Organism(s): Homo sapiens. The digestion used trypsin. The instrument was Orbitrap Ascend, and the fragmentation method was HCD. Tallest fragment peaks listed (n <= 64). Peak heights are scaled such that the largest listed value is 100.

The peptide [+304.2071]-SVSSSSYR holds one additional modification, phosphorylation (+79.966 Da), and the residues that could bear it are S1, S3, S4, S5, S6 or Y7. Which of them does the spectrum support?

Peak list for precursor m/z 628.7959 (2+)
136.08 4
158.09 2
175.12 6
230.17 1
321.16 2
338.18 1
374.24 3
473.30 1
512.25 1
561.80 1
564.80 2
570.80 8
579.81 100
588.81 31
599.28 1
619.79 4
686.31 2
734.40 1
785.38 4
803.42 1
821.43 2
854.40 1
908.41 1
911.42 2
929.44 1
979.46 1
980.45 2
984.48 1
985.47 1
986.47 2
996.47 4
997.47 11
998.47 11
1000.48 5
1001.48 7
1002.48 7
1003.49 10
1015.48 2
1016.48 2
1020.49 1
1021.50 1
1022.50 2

Position of the modification: S1. Written out: [+304.2071]-S[+79.9663]VSSSSYR. Ion(s) y6 at 686.31 and y7 at 785.38: match for S1, no match for S3. y5 at 599.28, y6 at 686.31 and y7 at 785.38: consistent with S1, not with S4. The ion evidence from y5 at 599.28, y6 at 686.31 and y7 at 785.38 matches a modified S1 and not a modification on S5.

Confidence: very high
Fragment assignments: immonium Y 136.08, y1-17 158.09, y1 175.12, y2-17 321.16, y2 338.18, b2-98 473.30, y4 512.25, parent-98(2+) 579.81, y5 599.28, parent-18(2+) 619.79, y6 686.31, b5-98 734.40, y7 785.38, b6-98 821.43